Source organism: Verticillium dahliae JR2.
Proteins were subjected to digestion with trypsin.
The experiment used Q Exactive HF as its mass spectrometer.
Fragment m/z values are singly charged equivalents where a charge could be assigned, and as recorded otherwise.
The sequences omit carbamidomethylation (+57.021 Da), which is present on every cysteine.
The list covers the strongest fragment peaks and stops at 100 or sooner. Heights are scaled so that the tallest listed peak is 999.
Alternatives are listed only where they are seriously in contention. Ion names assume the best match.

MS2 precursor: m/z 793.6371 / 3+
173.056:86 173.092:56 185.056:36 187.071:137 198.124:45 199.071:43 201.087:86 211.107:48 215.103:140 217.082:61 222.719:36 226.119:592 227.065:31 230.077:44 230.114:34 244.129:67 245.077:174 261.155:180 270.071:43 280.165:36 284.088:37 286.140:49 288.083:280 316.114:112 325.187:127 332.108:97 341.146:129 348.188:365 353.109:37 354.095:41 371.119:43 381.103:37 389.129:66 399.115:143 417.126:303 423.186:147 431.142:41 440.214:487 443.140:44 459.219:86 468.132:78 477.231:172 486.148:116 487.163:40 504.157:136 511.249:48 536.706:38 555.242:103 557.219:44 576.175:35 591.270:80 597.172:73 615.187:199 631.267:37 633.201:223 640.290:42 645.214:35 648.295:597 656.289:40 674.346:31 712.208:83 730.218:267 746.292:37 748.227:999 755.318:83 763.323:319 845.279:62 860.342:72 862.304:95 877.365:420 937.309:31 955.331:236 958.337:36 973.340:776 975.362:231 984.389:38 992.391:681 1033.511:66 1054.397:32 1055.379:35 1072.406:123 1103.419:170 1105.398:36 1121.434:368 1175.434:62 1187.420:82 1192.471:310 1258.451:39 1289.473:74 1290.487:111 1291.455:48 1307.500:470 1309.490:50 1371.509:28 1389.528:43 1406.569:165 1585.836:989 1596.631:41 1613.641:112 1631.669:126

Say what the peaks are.
b(2)+ at 173.056; internal-AE-CO at 173.092; internal-DA at 187.071; internal-PQ-CO at 198.124; internal-ES-H2O at 199.071; internal-AE at 201.087; internal-VD at 215.103; internal-ES at 217.082; internal-PQ at 226.119; internal-DE-H2O at 227.065; internal-DN at 230.077; y(4)-H2O++ at 230.114; y(2)-NH3+ at 244.129; internal-DE at 245.077; y(2)+ at 261.155; b(3)-H2O+ at 270.071; internal-VDA at 286.140; b(3)+ at 288.083; internal-DAE at 316.114; internal-PQV at 325.187; internal-DES at 332.108; internal-DPQ at 341.146; y(3)+ at 348.188; a(4)+ at 389.129; b(4)-H2O+ at 399.115; b(4)+ at 417.126; internal-DAED at 431.142; internal-DPQV at 440.214; y(4)-H2O+ at 459.219; y(4)+ at 477.231; b(5)-H2O+ at 486.148; b(5)+ at 504.157; internal-PQVDA at 511.249; y(5)+ at 591.270; b(6)-H2O+ at 615.187; y(6)-NH3+ at 631.267; b(6)+ at 633.201; internal-PQVDAE at 640.290; y(6)+ at 648.295; b(7)-H2O+ at 730.218; y(7)-NH3+ at 746.292; b(7)+ at 748.227; y(7)+ at 763.323; b(8)+ at 845.279; y(8)-NH3+ at 860.342; y(8)+ at 877.365; b(9)-H2O+ at 955.331; b(9)+ at 973.340; y(9)-NH3+ at 975.362; y(9)+ at 992.391; b(10)-H2O+ at 1054.397; b(10)-NH3+ at 1055.379; b(10)+ at 1072.406; y(10)-H2O+ at 1103.419; y(10)+ at 1121.434; y(11)-NH3+ at 1175.434; y(11)+ at 1192.471; y(12)+ at 1307.500; y(13)-NH3+ at 1389.528; y(13)+ at 1406.569; y(15)+ at 1631.669

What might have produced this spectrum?
N[Deamidated]GDESEDPQVDAEDNDGNESNK, probability 99%

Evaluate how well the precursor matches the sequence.
Error -0.3 ppm vs. calculated m/z 793.6373.

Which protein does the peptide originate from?
ATP-dependent RNA helicase DOB1 (BJF96_g3877, A0AA44WN79), residues 71 to 92; the same sequence is also encoded elsewhere (other genes: 1).

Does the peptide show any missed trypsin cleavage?
None.

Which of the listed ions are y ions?
y2, y3, y4, y5, y6, y7, y8, y9, y10, y11, y12, y13 and y15.